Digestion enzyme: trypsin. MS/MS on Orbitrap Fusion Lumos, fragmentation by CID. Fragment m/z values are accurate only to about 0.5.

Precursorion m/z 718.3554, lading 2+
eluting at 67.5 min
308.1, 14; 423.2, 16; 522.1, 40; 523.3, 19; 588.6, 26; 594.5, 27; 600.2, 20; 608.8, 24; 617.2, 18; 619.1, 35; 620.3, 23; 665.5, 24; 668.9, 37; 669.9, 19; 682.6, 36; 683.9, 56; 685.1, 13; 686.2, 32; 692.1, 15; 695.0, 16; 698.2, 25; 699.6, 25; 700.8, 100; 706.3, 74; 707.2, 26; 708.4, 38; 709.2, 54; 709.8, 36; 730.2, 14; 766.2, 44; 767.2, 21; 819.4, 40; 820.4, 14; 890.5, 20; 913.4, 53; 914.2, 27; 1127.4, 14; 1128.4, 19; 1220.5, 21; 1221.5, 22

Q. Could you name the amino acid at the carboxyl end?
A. K, that is, lysine.

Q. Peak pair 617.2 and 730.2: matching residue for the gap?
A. The spacing of 113.0 matches leucine or isoleucine (L/I), whose residue mass is 113.1.

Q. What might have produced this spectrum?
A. SQESNALSPDLFK
Certainty: secure, 99%

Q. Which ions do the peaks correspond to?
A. 522.1: y4; 523.3: y4 M+1; 600.2: b6-NH3; 617.2: b6; 619.1: y5; 706.3: y6; 707.2: y6 M+1; 709.2: parent-H2O^2; 730.2: b7; 819.4: y7; 820.4: y7 M+1; 890.5: y8; 1220.5: y11